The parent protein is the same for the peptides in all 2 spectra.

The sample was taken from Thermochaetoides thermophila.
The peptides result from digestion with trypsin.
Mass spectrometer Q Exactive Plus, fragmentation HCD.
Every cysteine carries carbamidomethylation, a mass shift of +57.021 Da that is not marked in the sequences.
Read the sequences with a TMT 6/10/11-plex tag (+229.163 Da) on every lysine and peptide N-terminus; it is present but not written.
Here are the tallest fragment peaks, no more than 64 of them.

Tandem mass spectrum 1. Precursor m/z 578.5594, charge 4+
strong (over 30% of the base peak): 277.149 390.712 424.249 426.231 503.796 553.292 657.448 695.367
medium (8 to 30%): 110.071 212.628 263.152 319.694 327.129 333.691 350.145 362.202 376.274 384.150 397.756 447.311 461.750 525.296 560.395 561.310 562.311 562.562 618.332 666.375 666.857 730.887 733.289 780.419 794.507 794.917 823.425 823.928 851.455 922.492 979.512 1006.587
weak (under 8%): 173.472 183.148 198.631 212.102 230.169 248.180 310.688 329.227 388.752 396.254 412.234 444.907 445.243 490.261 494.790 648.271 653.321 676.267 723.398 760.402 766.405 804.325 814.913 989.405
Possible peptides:
#1 GHEIGGAAGPNDPDHPIAK 99%
Peak identities: [(376.274, "y1"), (447.311, "y2"), (560.395, "y3"), (657.448, "y4"), (329.227, "y4++"), (794.507, "y5"), (397.756, "y5++"), (1006.587, "y7"), (503.796, "y7++"), (561.310, "y8++"), (618.332, "y9++"), (666.857, "y10++"), (444.907, "y10+++"), (695.367, "y11++"), (730.887, "y12++"), (766.405, "y13++"), (794.917, "y14++"), (823.425, "y15++"), (424.249, "b2"), (212.628, "b2++"), (553.292, "b3"), (277.149, "b3++"), (666.375, "b4"), (333.691, "b4++"), (723.398, "b5"), (362.202, "b5++"), (780.419, "b6"), (390.712, "b6++"), (851.455, "b7"), (426.231, "b7++"), (922.492, "b8"), (461.750, "b8++"), (979.512, "b9"), (490.261, "b9++"), (653.321, "b12++"), (494.790, "y7-H2O++"), (814.913, "y15-NH3++"), (396.254, "a2"), (525.296, "a3"), (212.102, "PN internal"), (327.129, "PND internal"), (350.145, "PDH internal"), (384.150, "GPND internal"), (676.267, "PNDPDH internal"), (110.071, "imm. H"), (230.169, "intact tag"), (445.243, "y10+++ 13C"), (823.928, "y15++ 13C")]

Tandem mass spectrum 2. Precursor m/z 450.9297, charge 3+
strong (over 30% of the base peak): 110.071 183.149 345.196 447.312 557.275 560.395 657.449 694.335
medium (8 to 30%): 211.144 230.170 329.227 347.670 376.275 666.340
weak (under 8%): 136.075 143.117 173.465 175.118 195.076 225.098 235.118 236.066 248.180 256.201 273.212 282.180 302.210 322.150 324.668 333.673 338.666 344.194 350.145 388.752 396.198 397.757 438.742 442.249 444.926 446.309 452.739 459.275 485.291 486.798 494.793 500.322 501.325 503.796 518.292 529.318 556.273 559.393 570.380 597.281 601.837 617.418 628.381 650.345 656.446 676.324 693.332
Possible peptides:
#1 DPDHPIAK 99%
Peak identities: [(376.275, "y1"), (447.312, "y2"), (560.395, "y3"), (657.449, "y4"), (329.227, "y4++"), (397.757, "y5++"), (503.796, "y7++"), (345.196, "b1"), (442.249, "b2"), (557.275, "b3"), (694.335, "b4"), (347.670, "b4++"), (396.198, "b5++"), (452.739, "b6++"), (494.793, "y7-H2O++"), (676.324, "b4-H2O"), (338.666, "b4-H2O++"), (666.340, "a4"), (444.926, "p-H2O+++"), (183.149, "PI-CO internal"), (211.144, "PI internal"), (235.118, "HP internal"), (282.180, "PIA internal"), (350.145, "PDH internal"), (110.071, "imm. H"), (230.170, "intact tag")]

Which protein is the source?
lytic cellulose monooxygenase (C4-dehydrogenating) (CTHT_0000930, G0RYX6, Chaetomium thermophilum).

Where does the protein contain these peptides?
GHEIGGAAGPNDPDHPIAK (79-97), DPDHPIAK (90-97).

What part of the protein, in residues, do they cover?
They account for 19 of the protein's 309 residues (6%).